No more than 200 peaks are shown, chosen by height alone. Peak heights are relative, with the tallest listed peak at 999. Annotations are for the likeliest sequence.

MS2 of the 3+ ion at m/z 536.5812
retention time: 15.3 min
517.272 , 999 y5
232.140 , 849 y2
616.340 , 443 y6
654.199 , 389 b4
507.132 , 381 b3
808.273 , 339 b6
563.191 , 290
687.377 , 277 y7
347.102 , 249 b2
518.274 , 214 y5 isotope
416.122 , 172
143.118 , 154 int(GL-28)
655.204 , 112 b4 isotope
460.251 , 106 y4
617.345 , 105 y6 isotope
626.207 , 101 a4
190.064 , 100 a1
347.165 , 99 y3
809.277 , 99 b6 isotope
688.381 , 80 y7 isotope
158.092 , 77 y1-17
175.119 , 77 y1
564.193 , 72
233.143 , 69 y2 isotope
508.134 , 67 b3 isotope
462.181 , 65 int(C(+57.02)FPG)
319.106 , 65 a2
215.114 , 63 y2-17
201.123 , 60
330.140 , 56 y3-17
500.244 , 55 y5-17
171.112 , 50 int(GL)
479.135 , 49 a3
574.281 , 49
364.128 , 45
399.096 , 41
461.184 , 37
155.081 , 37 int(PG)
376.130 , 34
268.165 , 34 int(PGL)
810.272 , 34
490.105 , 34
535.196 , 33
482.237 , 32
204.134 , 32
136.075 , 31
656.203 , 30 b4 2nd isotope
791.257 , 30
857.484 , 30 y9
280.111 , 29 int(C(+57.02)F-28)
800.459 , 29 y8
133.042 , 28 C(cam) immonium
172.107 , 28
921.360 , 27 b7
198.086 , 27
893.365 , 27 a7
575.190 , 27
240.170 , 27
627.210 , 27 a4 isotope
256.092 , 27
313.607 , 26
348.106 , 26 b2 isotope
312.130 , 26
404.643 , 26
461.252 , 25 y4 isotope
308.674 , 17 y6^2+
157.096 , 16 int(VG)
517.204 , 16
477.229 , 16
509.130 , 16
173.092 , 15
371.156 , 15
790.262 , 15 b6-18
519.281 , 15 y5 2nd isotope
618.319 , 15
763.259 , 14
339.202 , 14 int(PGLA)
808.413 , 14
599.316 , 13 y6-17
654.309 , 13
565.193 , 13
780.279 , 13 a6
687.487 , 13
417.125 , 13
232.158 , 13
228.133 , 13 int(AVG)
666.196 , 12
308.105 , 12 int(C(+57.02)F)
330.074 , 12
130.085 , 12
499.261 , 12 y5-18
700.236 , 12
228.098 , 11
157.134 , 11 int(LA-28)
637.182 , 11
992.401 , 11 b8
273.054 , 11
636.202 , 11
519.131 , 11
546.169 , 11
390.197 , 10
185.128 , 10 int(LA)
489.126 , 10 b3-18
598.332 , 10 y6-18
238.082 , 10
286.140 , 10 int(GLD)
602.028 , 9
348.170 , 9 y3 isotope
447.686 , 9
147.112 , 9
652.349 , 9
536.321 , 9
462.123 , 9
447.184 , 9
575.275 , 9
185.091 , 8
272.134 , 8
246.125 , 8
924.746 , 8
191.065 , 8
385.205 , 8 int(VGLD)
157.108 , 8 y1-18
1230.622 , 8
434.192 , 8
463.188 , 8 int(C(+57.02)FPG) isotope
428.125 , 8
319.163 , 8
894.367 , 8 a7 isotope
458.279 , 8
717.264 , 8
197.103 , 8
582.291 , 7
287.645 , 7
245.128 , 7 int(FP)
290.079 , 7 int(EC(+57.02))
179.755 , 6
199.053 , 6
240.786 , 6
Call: (+57.02)-C(+57.02)EC(+57.02)FPGLAVGLDGR - moderate
Neutral mass: 1606.722 Da

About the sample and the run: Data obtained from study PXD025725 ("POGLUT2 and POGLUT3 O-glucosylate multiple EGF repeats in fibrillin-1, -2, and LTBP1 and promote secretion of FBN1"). The sample derives from Homo sapiens. The sample: strain: HEK293T; material: recombinant protein purified from conditioned medium; genotype: wild type; protein: FBN1 N-terminal fragment. Protein digestion was performed with trypsin. These are HCD spectra acquired on Q Exactive.